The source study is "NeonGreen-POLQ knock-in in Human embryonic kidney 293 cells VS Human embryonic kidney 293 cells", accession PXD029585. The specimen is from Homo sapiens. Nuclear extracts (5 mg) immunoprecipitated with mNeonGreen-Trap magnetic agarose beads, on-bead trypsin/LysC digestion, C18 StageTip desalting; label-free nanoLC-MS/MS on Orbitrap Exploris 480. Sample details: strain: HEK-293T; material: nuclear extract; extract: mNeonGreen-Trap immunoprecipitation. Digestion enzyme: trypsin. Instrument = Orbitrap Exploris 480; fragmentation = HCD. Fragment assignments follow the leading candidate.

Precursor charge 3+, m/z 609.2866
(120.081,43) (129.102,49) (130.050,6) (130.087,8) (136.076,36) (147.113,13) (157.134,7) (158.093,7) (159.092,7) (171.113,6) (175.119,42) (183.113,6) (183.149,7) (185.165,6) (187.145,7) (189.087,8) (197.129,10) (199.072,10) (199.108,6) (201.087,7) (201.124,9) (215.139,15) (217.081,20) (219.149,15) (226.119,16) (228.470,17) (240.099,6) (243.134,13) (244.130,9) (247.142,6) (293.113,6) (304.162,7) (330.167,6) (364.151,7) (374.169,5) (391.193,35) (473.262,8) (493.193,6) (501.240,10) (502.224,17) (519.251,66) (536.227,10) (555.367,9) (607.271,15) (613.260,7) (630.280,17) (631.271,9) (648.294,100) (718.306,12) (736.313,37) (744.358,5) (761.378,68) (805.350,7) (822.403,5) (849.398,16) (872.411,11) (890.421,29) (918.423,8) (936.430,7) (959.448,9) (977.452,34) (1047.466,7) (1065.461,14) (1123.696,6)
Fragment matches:
175.119 y1
304.162 y2
391.193 y3
519.251 y4
648.294 y5
761.378 y6
890.421 y7
977.452 y8
244.130 b2
607.271 b5
736.313 b6
849.398 b7
936.430 b8
158.093 y1-NH3
374.169 y3-NH3
501.240 y4-H2O
502.224 y4-NH3
630.280 y5-H2O
631.271 y5-NH3
744.358 y6-NH3
872.411 y7-H2O
959.448 y8-H2O
226.119 b2-H2O
718.306 b6-H2O
918.423 b8-H2O
1047.466 b9-H2O
183.113 int. LS-H2O
189.087 int. SE-CO
199.072 int. SE-H2O
201.087 int. EA
201.124 int. LS
215.139 int. EL-CO
217.081 int. SE
243.134 int. EL
293.113 int. YE
330.167 int. ELS
364.151 int. YEA
493.193 int. YEAE
136.076 imm. Y
Assignment: DKYEAELSELEQSER (confident, 98%)
PTMs: none
Formula: C76H120N20O32
Calculated monoisotopic mass: 1824.8378 Da
Explained intensity: 72%
Cleavages seen: 11 of 14
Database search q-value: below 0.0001
From protein: Centrosomal protein of 131 kDa (CEP131, Q9UPN4)
Position in protein: 931-945
Order taken from the database: D1-K2, Y3-A5